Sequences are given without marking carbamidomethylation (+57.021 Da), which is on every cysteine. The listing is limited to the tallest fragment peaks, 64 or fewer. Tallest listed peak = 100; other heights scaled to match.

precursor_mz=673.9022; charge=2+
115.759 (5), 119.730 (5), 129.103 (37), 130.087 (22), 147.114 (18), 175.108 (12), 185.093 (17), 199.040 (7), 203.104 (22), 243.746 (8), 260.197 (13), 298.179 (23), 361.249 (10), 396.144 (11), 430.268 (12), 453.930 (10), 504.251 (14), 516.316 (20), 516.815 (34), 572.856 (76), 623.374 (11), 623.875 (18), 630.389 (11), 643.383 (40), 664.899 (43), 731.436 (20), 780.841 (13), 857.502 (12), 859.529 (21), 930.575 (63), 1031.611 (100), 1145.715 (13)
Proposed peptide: TTITAKQLETLK
Estimated probability: 0.99
Alternative assignments: none in contention
Molecular formula: C59H107N15O20; Precursor error: +6.1 ppm; Explained intensity: 75%; Backbone bonds with an ion: 10 of 11
Peak identities:
y1-18: 129.103
y1-17: 130.087
y1: 147.114
a2: 175.108
b2-18: 185.093
b2: 203.104
y2: 260.197
b3-18: 298.179
y3: 361.249
y7(2+): 430.268
y9(2+): 516.316
y10(2+): 572.856
y11(2+): 623.374
parent-18(2+): 664.899
y6: 731.436
b8: 857.502
y7: 859.529
y8: 930.575
y9: 1031.611

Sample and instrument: This sample is of Homo sapiens origin. The digesting enzyme was trypsin. The fragmentation method was HCD.